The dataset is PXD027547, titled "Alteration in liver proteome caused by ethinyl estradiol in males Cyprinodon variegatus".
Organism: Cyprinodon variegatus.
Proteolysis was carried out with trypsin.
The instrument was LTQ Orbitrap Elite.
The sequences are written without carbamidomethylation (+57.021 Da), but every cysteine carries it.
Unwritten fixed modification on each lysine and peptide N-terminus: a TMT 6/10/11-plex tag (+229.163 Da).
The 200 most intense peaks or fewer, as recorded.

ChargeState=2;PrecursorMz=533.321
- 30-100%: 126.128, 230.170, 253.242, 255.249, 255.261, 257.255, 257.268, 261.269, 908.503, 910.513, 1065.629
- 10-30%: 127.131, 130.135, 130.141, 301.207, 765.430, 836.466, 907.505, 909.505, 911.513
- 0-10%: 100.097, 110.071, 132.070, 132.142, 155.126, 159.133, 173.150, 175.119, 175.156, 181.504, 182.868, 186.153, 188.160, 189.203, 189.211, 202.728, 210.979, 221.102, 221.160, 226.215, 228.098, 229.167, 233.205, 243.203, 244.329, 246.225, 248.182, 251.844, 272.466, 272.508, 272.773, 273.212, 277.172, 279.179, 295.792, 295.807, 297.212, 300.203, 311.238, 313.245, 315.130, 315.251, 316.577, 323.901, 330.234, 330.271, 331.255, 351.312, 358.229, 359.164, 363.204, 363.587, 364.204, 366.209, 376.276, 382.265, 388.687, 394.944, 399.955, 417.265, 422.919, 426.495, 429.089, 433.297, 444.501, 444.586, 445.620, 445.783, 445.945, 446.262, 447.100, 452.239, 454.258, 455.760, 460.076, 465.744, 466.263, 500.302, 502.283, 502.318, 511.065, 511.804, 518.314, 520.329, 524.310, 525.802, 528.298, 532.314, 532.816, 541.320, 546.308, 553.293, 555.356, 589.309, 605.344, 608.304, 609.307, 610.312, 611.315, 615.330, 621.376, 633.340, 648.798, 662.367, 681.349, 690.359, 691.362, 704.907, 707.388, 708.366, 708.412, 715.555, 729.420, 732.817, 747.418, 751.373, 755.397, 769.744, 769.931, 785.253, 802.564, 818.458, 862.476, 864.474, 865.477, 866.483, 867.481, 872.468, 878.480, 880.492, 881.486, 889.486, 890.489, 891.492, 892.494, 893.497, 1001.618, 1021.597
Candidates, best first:
  AGSTSGK, 90%
Modified residues: only the fixed ones
Theoretical neutral mass: 1064.6232 Da
Explained intensity: 38%
Cleavages seen: 6 of 6
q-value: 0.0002
Protein: Transmembrane protein 97 (A0A3Q2C9M9)
Position in protein: 166-172
Protein's organism: Cyprinodon variegatus
Precursor neutral mass: 1064.627 Da
Stretches of unproven order: none
Peaks accounted for: 376.276 (y1+ +K) | 433.297 (y2+ +G) | 520.329 (y3+ +S) | 621.376 (y4+ +T) | 708.412 (y5+ +S) | 765.430 (y6+ +G) | 301.207 (b1+ +A) | 358.229 (b2+ +G) | 546.308 (b4+ +ST) | 633.340 (b5+ +S) | 690.359 (b6+ +G) | 502.318 (y3-H2O+) | 747.418 (y6-H2O+) | 528.298 (b4-H2O+) | 615.330 (b5-H2O+) | 273.212 (a1+) | 330.234 (a2+) | 417.265 (a3+) | 518.314 (a4+) | 605.344 (a5+) | 662.367 (a6+) | 524.310 (prec-H2O++) | 1065.629 (prec+) | 230.170 (intact tag) | 126.128 (reporter) | 127.131 (reporter) | 130.135 (reporter) | 130.141 (reporter) | 691.362 (b6+ 13C)